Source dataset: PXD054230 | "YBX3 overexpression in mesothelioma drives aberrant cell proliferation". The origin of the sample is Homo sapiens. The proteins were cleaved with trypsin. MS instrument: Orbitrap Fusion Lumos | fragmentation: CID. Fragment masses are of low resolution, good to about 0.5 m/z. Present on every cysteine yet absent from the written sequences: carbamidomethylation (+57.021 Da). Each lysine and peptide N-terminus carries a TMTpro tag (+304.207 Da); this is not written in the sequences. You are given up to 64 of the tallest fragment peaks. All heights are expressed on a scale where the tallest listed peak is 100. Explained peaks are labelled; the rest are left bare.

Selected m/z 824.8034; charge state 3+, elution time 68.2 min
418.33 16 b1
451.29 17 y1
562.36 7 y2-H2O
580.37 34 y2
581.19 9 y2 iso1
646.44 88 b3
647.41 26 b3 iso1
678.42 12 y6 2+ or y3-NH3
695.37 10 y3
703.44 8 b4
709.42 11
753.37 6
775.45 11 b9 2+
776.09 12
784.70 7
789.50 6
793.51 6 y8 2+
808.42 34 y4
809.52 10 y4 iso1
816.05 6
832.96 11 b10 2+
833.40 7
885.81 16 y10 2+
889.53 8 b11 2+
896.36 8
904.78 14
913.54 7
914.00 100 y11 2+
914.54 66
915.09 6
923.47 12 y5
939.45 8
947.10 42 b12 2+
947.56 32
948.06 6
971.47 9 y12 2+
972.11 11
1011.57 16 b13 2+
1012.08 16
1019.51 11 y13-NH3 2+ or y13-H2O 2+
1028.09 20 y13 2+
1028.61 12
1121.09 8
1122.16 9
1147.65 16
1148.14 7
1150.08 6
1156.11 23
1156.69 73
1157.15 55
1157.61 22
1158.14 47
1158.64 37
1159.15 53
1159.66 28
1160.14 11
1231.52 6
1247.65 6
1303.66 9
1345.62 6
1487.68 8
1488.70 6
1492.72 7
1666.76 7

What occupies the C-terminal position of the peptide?
It is lysine (K).

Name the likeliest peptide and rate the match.
LLDGPSTEKDLDEK
Estimated confidence: 0.99

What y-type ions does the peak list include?
y1, y2, y3, y4, y5, y8, y10, y11, y12 and y13.

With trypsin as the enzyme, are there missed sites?
1, C-terminal to K9.